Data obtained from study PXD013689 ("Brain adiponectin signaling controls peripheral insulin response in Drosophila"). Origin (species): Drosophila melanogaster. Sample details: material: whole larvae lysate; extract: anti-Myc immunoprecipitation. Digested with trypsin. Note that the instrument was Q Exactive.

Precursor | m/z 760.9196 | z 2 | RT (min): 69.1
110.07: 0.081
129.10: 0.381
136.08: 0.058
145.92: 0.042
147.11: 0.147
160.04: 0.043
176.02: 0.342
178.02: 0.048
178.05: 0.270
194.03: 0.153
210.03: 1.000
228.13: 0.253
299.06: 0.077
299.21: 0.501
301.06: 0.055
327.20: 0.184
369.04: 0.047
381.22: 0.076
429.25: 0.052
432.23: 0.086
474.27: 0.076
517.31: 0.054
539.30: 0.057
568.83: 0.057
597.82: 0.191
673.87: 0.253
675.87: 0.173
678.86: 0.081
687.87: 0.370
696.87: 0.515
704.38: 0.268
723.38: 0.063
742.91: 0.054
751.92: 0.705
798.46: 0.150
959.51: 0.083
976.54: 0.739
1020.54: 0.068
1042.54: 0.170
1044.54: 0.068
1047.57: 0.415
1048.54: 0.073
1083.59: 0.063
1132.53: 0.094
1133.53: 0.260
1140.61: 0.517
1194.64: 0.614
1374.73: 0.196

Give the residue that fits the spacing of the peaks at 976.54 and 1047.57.
Gap 71.03: alanine (A), residue mass 71.04.

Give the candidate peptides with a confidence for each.
LGGVFAPRPSTGPHK, 99%

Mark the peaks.
- y1+, 147.11
- y3+, 381.22
- y5+, 539.30
- y7+, 723.38
- y9+, 976.54
- y10+, 1047.57
- y11+, 1194.64
- y11++, 597.82
- y13++, 675.87
- y14++, 704.38
- b3+, 228.13
- b4+, 327.20
- b5+, 474.27
- b8+, 798.46
- b11+, 1083.59
- b12+, 1140.61
- b14+, 1374.73
- b14++, 687.87
- y1-H2O+, 129.10
- y9-NH3+, 959.51
- b14-H2O++, 678.86
- a4+, 299.21
- parent-H2O++, 751.92
- immonium H, 110.07

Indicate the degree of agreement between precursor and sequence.
Since the calculated m/z is 760.9202, the error works out to -0.9 ppm.